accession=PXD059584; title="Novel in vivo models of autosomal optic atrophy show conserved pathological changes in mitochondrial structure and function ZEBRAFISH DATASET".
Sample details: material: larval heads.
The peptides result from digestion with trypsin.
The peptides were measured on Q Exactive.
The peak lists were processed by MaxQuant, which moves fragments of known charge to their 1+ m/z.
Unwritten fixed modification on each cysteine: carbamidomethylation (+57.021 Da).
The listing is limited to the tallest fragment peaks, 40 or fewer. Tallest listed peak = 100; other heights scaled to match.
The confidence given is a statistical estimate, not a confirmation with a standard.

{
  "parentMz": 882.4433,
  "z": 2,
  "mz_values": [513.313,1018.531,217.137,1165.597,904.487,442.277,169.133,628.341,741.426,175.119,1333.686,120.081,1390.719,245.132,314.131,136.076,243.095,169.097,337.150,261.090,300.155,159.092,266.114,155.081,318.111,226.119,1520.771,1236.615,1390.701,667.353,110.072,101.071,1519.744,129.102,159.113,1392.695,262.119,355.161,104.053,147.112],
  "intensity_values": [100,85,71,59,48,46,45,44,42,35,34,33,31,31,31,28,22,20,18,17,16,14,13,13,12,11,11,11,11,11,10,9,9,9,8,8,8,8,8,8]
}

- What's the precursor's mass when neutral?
  1762.872 Da, obtained as 2 × (m/z − 1.00728).

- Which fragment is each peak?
  104.053: immonium M, 120.081: immonium F, 136.076: immonium Y, 155.081: GP internal, 169.097: PA internal, 175.119: y1, 217.137: a2, 226.119: GPA internal, 245.132: b2, 261.090: ME internal, 262.119: FN internal, 300.155: LDA internal, 318.111: MEG internal, 355.161: EGPA internal, 442.277: y4, 513.313: y5, 628.341: y6, 667.353: y12^2+, 741.426: y7, 904.487: y8, 1018.531: y9, 1165.597: y10, 1333.686: y12, 1390.719: y13, 1519.744: y14

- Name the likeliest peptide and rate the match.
  IMEGPAFNYLDAPAVR [99%]

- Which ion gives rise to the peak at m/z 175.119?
  At m/z 175.119 the ion is y1, which denotes the last residue (R), charge 1+.